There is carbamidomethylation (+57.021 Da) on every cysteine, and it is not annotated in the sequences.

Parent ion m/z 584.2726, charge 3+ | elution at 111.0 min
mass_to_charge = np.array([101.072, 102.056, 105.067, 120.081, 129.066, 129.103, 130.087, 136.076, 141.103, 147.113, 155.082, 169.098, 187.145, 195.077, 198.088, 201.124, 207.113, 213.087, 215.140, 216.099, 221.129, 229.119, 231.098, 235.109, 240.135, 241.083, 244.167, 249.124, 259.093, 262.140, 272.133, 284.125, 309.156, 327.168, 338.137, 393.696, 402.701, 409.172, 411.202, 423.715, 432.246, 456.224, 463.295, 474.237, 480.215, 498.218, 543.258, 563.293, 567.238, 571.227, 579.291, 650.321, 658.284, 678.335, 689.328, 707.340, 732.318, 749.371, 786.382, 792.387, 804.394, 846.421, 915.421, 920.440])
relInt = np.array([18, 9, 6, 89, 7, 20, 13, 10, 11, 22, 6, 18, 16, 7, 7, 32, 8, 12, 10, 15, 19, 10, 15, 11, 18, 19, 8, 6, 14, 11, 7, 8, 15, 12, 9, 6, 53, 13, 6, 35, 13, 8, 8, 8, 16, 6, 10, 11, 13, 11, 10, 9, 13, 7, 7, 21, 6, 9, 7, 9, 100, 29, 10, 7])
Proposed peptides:
- EEPAASFSQPGSMGLDK, 0.99
PTMs: none; Molecular formula: C74H115N19O28S; Precursor error: +4.6 ppm; Matched intensity: 71%; Backbone bonds with an ion: 10 of 16; From protein: Multiple coagulation factor deficiency protein 2 (MCFD2, Q8NI22); Taxon: Homo sapiens; Precursor neutral mass: 1749.796 Da; Residues the ladder does not order: P3-A5, S6-F7, S8-Q9, G14-L15
Annotation:
* 147.113 = y1 +K
* 262.140 = y2 +D
* 432.246 = y4 +GL
* 563.293 = y5 +M
* 650.321 = y6 +S
* 707.340 = y7 +G
* 804.394 = y8 +P
* 402.701 = y8^2+
* 259.093 = b2 +EE
* 498.218 = b5 +PAA
* 732.318 = b7 +SF
* 129.103 = y1-H2O
* 130.087 = y1-NH3
* 689.328 = y7-H2O
* 786.382 = y8-H2O
* 393.696 = y8-H2O^2+
* 915.421 = y9-NH3
* 241.083 = b2-H2O
* 338.137 = b3-H2O
* 409.172 = b4-H2O
* 480.215 = b5-H2O
* 567.238 = b6-H2O
* 102.056 = a1
* 231.098 = a2
* 141.103 = internal PA-CO
* 155.082 = internal PG
* 169.098 = internal PA
* 198.088 = internal SQ-H2O
* 201.124 = internal LD-CO
* 207.113 = internal SF-CO
* 216.099 = internal SQ
* 229.119 = internal LD
* 235.109 = internal SF
* 240.135 = internal PAA
* 327.168 = internal PAAS
* 474.237 = internal PAASF
* 543.258 = internal PGSMGL
* 101.072 = immonium Q
* 120.081 = immonium F

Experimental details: Organism: Homo sapiens. The sample: material: colorectal tissue, microdissected cells (FFPE); clinical group: adenoma. Fragmented using HCD.